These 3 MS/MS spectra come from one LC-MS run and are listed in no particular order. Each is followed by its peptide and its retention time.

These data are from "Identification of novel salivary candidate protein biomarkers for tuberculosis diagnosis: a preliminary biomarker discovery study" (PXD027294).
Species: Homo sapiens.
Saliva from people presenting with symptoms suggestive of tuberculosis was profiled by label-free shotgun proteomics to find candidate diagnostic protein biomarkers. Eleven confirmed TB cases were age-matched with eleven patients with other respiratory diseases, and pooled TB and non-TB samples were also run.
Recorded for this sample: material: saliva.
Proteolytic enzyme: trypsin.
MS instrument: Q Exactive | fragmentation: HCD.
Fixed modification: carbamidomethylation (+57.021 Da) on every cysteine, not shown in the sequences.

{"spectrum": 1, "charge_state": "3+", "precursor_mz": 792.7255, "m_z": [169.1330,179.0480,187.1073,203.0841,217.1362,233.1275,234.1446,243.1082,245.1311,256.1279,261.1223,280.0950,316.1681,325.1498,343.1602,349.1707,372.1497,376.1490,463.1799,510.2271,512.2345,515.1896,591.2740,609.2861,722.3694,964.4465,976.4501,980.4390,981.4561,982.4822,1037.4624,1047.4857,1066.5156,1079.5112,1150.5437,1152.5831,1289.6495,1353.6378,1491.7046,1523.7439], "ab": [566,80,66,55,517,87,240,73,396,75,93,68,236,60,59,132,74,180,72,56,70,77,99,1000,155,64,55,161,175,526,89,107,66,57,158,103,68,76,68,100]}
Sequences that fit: {"LMAVNQEVSDHGLPYLPYDSK": "99%"}
Peak labels: 187.11 internal VS, 203.08 internal MA, 217.14 a2, 233.13 internal PY-CO, 234.14 y2, 243.11 internal NQ, 245.13 b2, 261.12 internal PY, 316.17 b3, 349.17 y3, 372.15 internal NQE, 376.15 internal PYD, 463.18 internal PYDS, 512.23 y4, 591.27 y5-H2O, 609.29 y5, 722.37 y6, 981.46 y17^2, 982.48 y8, 1066.52 y19^2, 1152.58 y10, 1289.65 y11
Eluted at 64.5 min

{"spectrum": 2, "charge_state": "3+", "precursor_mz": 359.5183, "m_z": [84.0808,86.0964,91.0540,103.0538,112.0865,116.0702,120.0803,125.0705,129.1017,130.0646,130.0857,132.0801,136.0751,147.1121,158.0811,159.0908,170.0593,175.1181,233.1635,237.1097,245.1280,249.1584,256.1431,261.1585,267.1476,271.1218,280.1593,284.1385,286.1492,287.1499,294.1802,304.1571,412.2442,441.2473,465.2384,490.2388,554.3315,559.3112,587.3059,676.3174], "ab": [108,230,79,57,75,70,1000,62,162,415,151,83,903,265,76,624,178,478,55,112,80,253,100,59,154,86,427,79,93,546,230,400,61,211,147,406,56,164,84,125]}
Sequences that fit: {"FRPWWER": "99%"}
Peak labels: 112.09 imm. R-NH3, 120.08 imm. F, 159.09 imm. W, 175.12 y1, 237.11 y3-NH3^2, 256.14 internal PW-CO, 284.14 internal PW, 286.15 y2-H2O, 287.15 b2-NH3, 304.16 y2, 465.24 y6^2, 490.24 y3, 559.31 a4, 587.31 b4, 676.32 y4
Eluted at 49.4 min

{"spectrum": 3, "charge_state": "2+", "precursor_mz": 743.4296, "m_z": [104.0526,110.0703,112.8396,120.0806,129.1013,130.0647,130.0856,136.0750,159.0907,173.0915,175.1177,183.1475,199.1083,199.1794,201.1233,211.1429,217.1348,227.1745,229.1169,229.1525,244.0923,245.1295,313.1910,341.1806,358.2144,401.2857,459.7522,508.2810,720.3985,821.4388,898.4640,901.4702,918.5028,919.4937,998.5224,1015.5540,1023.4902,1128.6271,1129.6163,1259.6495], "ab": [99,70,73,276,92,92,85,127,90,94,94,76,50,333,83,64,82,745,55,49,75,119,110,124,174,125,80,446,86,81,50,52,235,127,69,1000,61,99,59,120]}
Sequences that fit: {"LLMLPPTFGDLLR": "99%"}
Peak labels: 104.05 imm. M, 120.08 imm. F, 175.12 y1, 183.15 internal LP-CO, 199.11 internal PT, 199.18 a2, 201.12 internal DL-CO, 211.14 internal LP, 217.13 internal LM-CO, 227.17 b2, 229.12 internal DL, 245.13 internal LM, 358.21 b3, 401.29 y3, 459.75 y8^2, 508.28 y9^2, 720.40 y6, 821.44 y7, 901.47 y8-NH3, 918.50 y8, 998.52 y9-NH3, 1015.55 y9, 1128.63 y10
Eluted at 81.2 min